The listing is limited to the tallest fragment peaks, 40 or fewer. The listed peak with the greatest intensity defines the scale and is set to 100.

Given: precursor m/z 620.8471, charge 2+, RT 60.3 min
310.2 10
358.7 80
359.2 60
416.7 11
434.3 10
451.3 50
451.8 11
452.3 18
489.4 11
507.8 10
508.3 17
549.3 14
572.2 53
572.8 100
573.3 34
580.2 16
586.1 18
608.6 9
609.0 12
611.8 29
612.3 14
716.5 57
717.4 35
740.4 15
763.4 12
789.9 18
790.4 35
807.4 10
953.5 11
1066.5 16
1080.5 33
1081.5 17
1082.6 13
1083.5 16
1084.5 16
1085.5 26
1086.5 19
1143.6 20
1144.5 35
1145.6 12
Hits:
1. (tmtpro)-ENLEYLR, high
Modifications: a TMTpro tag on the N-terminus | Elemental formula: C49[13C]7H90N12[15N]2O17 | Calculated monoisotopic mass: 1239.6784 Da | Error: +1.0 ppm | Explained intensity: 18% | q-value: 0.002 | Protein match: ABC transporter ATP-binding protein (KY5_2386c, A0A291Q7J4) | Location: 420-426 | Neutral mass: 1239.680 Da | Residues the ladder does not order: N2-L3
Fragment assignments:
310.2 10 unassigned
358.7 80 unassigned
359.2 60 unassigned
416.7 11 unassigned
434.3 10 b1
451.3 50 y3
451.8 11 unassigned
452.3 18 unassigned
489.4 11 unassigned
507.8 10 unassigned
508.3 17 unassigned
549.3 14 unassigned
572.2 53 unassigned
572.8 100 unassigned
573.3 34 unassigned
580.2 16 y4
586.1 18 unassigned
608.6 9 unassigned
609.0 12 unassigned
611.8 29 precursor-H2O^2+
612.3 14 unassigned
716.5 57 unassigned
717.4 35 unassigned
740.4 15 unassigned
763.4 12 unassigned
789.9 18 unassigned
790.4 35 b4
807.4 10 y6
953.5 11 b5
1066.5 16 b6
1080.5 33 unassigned
1081.5 17 unassigned
1082.6 13 unassigned
1083.5 16 unassigned
1084.5 16 unassigned
1085.5 26 unassigned
1086.5 19 unassigned
1143.6 20 unassigned
1144.5 35 unassigned
1145.6 12 unassigned

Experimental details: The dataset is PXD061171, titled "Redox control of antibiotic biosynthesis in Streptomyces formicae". The origin of the sample is Streptomyces formicae. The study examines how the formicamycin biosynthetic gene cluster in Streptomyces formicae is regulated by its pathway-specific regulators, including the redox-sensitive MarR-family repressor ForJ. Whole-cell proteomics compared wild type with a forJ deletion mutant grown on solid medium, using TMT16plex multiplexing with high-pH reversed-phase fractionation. Recorded for this sample: material: whole-cell biomass; medium: SFM agar; time: 5 days growth. The proteins underwent trypsin digestion. Mass spectrometer Orbitrap Eclipse, fragmentation CID. Fragments were measured at unit resolution, so match them within 0.5 m/z.